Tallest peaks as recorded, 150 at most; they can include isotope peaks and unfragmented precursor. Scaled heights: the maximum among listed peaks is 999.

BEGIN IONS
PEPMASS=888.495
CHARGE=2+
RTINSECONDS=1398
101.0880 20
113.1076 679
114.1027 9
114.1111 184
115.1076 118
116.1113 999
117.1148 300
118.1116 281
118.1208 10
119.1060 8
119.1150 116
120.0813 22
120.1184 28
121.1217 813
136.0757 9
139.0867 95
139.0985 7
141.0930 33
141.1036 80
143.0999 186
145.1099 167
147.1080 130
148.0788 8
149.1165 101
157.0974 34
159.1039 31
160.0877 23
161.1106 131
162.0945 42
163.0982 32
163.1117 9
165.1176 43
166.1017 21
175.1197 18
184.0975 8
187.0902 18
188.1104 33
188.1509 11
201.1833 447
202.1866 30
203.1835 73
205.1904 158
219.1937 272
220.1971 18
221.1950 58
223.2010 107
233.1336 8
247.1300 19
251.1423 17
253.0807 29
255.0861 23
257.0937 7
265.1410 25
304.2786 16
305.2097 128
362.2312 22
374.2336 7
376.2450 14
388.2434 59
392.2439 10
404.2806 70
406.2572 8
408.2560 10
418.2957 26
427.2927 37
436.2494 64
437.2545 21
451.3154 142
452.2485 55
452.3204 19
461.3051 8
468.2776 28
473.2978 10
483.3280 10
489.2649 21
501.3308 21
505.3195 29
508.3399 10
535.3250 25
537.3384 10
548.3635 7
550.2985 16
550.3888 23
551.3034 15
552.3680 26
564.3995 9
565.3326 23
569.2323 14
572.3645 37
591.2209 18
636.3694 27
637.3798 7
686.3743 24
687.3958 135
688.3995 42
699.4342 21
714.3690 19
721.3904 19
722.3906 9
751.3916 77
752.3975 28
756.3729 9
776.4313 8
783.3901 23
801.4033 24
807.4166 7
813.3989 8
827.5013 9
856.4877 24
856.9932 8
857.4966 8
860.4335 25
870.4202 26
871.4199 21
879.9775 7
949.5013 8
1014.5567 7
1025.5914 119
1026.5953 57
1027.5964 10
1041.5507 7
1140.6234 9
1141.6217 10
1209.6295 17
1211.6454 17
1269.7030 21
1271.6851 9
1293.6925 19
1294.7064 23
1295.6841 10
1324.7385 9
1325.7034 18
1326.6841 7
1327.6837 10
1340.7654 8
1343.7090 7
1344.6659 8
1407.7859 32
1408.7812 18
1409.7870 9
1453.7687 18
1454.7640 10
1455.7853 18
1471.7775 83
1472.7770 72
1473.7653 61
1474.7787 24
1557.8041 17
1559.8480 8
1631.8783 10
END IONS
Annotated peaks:
- tag reporter, 116.1113
- tag reporter, 121.1217
- tag reporter, 113.1076
- tag reporter, 117.1148
- tag reporter, 118.1116
- tag reporter, 114.1111
- y1, 451.3154
- b4-CH4SO, 687.3958
- y7, 1025.5914
- tag reporter, 115.1076
- tag reporter, 119.1150
- b4, 751.3916
- y7 M+1, 1026.5953
- b1, 452.2485
- b4-CH4SO M+1, 688.3995
- b4 M+1, 752.3975
- tag reporter, 120.1184
- b3, 636.3694
- y2, 552.3680
- b2, 565.3326
- y3, 699.4342
- b2-CH4SO, 501.3308
- y1 M+1, 452.3204
- y9, 1211.6454
- y8 M+1, 1141.6217
- tag reporter, 118.1208
- a2, 537.3384
- y7 M+2, 1027.5964
- tag reporter, 114.1027
- y5, 827.5013
- y10, 1324.7385
- y8, 1140.6234
- tag reporter, 119.1060
- b6, 949.5013
- precursor-NH3++, 879.9775
Top hit: (+304.21)-M(+15.99)LADPTGAFTK(+304.21), probability 0.90
Modifications: an iTRAQ 8-plex tag on the N-terminus, oxidation on M1 and an iTRAQ 8-plex tag on K11
Share of listed intensity explained: 51%
Cleavages seen: 8 of 10
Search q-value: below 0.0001
Source protein: Peroxiredoxin-5 (A0A3Q1F747)
Location: 124-134
Neutral mass: 1774.975 Da
Order not shown by the fragments: P5-T6, G7-A8

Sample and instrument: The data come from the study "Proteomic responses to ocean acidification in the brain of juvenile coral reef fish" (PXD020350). Biological source: Acanthochromis polyacanthus. The study examines how elevated CO2 (short-term, long-term developmental and inter-generational exposure) affects the brain proteome of 5-week-old juvenile spiny damselfish whose parents were either behaviourally sensitive or tolerant to elevated CO2. Pools of three brains per treatment and parental phenotype were labelled with iTRAQ 8-plex, giving two experiments (two family lines) each mixing four CO2 treatments for two parental phenotypes. Conditions of this sample: material: whole brain; time: juvenile, 5 weeks old; extract: protein, tryptic peptides, SCX fractionated; mixed channels: control and elevated CO2 (short-term, long-term, inter-generational) for sensitive and tolerant parental phenotypes. Enzyme used for proteolysis: trypsin. Spectrometer: Q Exactive HF.